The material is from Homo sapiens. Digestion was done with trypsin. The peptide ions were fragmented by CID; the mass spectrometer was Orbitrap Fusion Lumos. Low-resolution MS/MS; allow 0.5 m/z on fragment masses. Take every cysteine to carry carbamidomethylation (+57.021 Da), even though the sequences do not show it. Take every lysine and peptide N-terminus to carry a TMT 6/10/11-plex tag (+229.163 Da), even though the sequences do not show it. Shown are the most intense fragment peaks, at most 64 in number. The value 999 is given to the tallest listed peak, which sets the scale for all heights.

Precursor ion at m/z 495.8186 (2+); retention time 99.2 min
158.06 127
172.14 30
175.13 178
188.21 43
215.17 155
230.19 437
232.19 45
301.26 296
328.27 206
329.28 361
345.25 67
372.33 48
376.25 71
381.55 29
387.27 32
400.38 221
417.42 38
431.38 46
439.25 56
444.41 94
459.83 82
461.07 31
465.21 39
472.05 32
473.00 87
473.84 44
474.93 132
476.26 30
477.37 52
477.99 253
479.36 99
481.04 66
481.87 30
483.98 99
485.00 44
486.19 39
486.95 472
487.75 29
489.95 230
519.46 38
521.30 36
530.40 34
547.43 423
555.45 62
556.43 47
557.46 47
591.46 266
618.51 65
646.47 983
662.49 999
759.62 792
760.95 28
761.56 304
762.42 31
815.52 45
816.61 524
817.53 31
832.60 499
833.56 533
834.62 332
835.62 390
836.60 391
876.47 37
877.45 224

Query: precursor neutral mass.
Computed: 989.623 Da. Method: (m/z − 1.00728) × 2.

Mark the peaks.
175.13	y1
215.17	y2-NH3
232.19	y2
301.26	a1
328.27	y3-NH3
329.28	b1
345.25	y3
372.33	a2
400.38	b2
444.41	y4
486.95	precursor-H2O++
519.46	a3
547.43	b3
591.46	y5
618.51	a4
646.47	b4
662.49	y6
759.62	b5
816.61	b6
817.53	b6 isotope

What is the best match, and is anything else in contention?
VAFVLGR
ID confidence: almost certain, 99%
Close rivals: none

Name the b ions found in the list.
b1, b2, b3, b4, b5 and b6.

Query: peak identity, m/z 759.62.
The peak at m/z 759.62 belongs to b5, i.e. the first 5 residues (VAFVL), charge 1+.

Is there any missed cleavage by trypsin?
Count: 0.

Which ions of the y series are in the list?
y1, y2, y3, y4, y5 and y6.